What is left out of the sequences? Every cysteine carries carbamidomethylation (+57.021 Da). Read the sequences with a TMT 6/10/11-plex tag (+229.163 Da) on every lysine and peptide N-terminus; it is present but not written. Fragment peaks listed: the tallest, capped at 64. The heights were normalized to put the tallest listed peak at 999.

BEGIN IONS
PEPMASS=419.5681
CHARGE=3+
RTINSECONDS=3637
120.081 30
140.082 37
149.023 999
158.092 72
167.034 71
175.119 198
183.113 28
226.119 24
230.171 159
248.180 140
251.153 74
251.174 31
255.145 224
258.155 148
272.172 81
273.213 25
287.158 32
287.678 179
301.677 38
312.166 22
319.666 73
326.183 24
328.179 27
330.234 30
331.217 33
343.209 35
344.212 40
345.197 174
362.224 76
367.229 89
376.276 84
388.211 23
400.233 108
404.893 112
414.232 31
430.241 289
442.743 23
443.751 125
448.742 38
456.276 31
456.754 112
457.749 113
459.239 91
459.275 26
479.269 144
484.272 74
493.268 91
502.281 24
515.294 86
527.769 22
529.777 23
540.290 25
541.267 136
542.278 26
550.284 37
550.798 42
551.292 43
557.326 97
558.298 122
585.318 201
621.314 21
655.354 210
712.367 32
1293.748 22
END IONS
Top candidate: DRTPQSAPR - confident
Formula: C49[13C]4H90N17[15N]O17; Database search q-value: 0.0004; Taxon: Homo sapiens; Precursor neutral mass: 1255.682 Da; Residues whose order the peaks leave open: none
Annotated peaks:
| m/z | ion |
|---|---|
| 158.092 | y1-NH3 |
| 175.119 | y1 |
| 226.119 | int(PQ) |
| 230.171 | tag ion |
| 251.153 | b2++ |
| 255.145 | y2-NH3 |
| 258.155 | int(RT) |
| 272.172 | y2 |
| 301.677 | b3++ |
| 319.666 | y6-NH3++ |
| 326.183 | y3-NH3 |
| 328.179 | y6++ |
| 343.209 | y3 |
| 345.197 | b1 |
| 414.232 | b5++ |
| 430.241 | y4 |
| 448.742 | b6-H2O++ |
| 456.754 | y8++ |
| 457.749 | b6++ |
| 484.272 | b2-NH3 |
| 493.268 | b7++ |
| 540.290 | y5-H2O |
| 541.267 | y5-NH3 |
| 558.298 | y5 |
| 585.318 | b3-NH3 |
| 655.354 | y6 |

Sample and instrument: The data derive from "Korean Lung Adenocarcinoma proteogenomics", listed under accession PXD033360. The sample material stems from Homo sapiens. Conditions of this sample: material: lung tissue; clinical group: never-smoker lung adenocarcinoma without EGFR or ALK alteration; extract: tryptic peptides, high-pH reversed-phase fraction, global proteome; fraction: 11. The protease here was trypsin. Data were collected with HCD fragmentation on Q Exactive.